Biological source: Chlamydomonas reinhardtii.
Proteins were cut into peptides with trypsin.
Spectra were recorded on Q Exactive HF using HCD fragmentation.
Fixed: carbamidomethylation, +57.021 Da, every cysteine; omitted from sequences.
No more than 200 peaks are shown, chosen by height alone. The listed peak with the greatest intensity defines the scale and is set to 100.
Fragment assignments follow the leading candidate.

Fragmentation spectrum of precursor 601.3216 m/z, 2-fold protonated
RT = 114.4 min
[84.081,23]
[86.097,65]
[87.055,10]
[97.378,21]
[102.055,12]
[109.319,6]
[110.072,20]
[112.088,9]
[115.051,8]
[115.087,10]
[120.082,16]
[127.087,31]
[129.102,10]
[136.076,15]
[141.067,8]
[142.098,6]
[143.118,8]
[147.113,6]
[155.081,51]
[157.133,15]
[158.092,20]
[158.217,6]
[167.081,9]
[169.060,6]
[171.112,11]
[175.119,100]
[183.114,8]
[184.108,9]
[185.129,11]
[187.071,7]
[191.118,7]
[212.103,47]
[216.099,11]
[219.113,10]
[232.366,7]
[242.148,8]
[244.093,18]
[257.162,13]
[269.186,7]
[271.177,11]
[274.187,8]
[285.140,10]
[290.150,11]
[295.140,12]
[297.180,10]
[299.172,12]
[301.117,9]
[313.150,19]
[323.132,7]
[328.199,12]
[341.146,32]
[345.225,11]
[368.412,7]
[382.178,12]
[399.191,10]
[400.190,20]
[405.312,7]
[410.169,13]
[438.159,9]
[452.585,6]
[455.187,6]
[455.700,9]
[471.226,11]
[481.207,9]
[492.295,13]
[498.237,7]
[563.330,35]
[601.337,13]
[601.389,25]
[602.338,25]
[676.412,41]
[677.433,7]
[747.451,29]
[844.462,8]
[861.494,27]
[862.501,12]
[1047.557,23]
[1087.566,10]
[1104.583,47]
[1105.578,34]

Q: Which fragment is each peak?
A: 175.119 y1 +R, 274.187 y2 +V, 345.225 y3 +A, 492.295 y4 +F, 563.330 y5 +A, 676.412 y6 +L, 747.451 y7 +A, 861.494 y8 +N, 1047.557 y10 +GE, 1104.583 y11 +G, 155.081 b2 +PG, 212.103 b3 +G, 341.146 b4 +E, 455.187 b5 +N, 158.092 y1-NH3, 257.162 y2-NH3, 328.199 y3-NH3, 844.462 y8-NH3, 323.132 b4-H2O, 438.159 b5-NH3, 127.087 a2, 184.108 a3, 313.150 a4, 115.051 internal GG, 143.118 internal AV-CO, 157.133 internal AL-CO, 169.060 internal GE-H2O, 171.112 internal AV, 185.129 internal AL, 187.071 internal GE, 191.118 internal AF-CO, 216.099 internal EN-CO, 219.113 internal AF, 244.093 internal EN, 290.150 internal AFA, 299.172 internal NAL, 86.097 imm(L/I), 87.055 imm(N), 102.055 imm(E), 112.088 imm(R-NH3), 120.082 imm(F), 862.501 y8 isotope, 1105.578 y11 isotope

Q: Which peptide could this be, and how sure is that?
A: PGGENALAFAVR
Chance of being right: 0.99

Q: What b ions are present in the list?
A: b2, b3, b4 and b5.

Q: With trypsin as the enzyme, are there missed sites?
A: No missed sites.